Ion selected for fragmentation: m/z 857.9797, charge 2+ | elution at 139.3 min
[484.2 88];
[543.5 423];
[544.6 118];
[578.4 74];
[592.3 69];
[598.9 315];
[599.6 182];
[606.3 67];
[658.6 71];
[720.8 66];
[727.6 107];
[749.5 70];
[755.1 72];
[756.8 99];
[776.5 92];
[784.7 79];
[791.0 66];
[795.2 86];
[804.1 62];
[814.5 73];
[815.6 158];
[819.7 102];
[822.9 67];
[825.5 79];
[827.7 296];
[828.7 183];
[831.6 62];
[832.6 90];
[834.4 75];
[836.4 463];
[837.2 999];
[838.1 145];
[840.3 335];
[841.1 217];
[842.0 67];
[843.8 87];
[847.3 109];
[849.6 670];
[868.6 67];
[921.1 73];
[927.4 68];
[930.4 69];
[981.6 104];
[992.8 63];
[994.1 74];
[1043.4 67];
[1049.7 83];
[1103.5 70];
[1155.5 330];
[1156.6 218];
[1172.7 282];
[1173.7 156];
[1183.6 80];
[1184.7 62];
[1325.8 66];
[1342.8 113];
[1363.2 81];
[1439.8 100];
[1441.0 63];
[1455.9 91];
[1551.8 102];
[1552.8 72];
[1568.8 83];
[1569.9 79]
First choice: (carb)-C(cam)LSDVRLGIDLGIIK
Match confidence: favoured
Neutral mass: 1713.945 Da
Interpreted peaks: 543.5: y5 | 544.6: y5 iso1 | 598.9: y11++ | 658.6: y6 | 756.8: y14++ | 927.4: b8-NH3 | 1172.7: b10 | 1173.7: b10 iso1 | 1325.8: b12-NH3 | 1342.8: b12 | 1455.9: b13 | 1551.8: b14-NH3 | 1552.8: b14-NH3 iso1 | 1568.8: b14 | 1569.9: b14 iso1

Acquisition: Sample origin: Bacillus subtilis subsp. subtilis str. 168. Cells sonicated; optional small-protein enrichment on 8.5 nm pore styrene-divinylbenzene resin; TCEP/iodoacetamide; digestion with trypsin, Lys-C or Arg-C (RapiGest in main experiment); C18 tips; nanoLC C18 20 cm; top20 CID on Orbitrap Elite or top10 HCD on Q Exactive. Conditions of this sample: strain: 168 trp+; material: cells; extract: Lys-C digest; method: LTQ Orbitrap Elite, CID. Digestion: trypsin. Fragmented using CID. MS2 resolution: low (0.5 m/z tolerance).